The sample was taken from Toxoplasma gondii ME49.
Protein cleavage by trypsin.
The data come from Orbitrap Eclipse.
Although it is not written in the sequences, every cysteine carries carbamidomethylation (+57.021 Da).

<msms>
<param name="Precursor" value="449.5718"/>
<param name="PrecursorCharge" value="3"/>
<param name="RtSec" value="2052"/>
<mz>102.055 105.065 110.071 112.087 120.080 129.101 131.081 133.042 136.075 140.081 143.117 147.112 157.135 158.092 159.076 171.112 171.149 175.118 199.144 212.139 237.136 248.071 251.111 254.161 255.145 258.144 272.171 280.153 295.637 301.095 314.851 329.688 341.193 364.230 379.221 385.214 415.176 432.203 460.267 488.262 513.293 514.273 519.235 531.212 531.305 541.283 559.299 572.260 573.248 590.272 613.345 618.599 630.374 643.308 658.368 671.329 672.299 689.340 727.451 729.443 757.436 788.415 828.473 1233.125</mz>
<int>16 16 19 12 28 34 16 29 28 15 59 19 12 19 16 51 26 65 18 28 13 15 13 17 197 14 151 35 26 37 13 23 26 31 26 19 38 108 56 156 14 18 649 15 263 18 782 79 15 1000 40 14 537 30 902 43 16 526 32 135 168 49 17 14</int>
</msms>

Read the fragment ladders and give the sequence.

The neutral mass is 1345.694 Da for the 3+ precursor at m/z 449.5718.

The y series goes from the C-terminus, and its starting value is water plus a proton (19.018):
y1 175.118: +156.100 = R
y2 272.171: +97.053 = P
y3 432.203: +160.032 = C(+57.02)
y4 519.235: +87.032 = S
y5 590.272: +71.037 = A
y6 689.340: +99.068 = V
y7 788.415: +99.075 = V
Going from the last y ion to the whole peptide (MH+): 558.29 = unidentified residues

b ladder as read from the N-terminus, with a proton (1.007) as the base:
b2 254.161: +253.154 = a gap (could be P + R, in either order)
b3 341.193: +87.032 = S
b4 488.262: +147.069 = F
b5 559.299: +71.037 = A
b6 658.368: +99.069 = V
b7 757.436: +99.068 = V
b8 828.473: +71.037 = A

Partial sequence: [253.154 Da]SFAVVASCPR.

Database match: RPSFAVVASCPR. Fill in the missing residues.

RP accounts for the 253.154 gap (calc. 253.154).
The whole peptide comes to 1345.692 Da, against 1345.694 measured.

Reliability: almost certain, 99%
Peak identities:
immonium R-NH3	112.087
immonium F	120.080
int(AS-CO)	131.081
immonium C(cam)	133.042
int(AV-CO)	143.117
y1-NH3	158.092
int(AS)	159.076
int(AV)	171.112
int(VV-CO)	171.149
y1	175.118
int(VV)	199.144
b2-NH3	237.136
int(SC)	248.071
b2	254.161
y2-NH3	255.145
int(VAS)	258.144
y2	272.171
b5^2+	280.153
y5^2+	295.637
b6^2+	329.688
b3	341.193
b7^2+	379.221
y3-NH3	415.176
y3	432.203
a4	460.267
b4	488.262
y4	519.235
a5	531.305
b5-H2O	541.283
b5	559.299
y5-H2O	572.260
y5-NH3	573.248
y5	590.272
a6	630.374
b6	658.368
y6-H2O	671.329
y6	689.340
a7	729.443
b7	757.436
y7	788.415
b8	828.473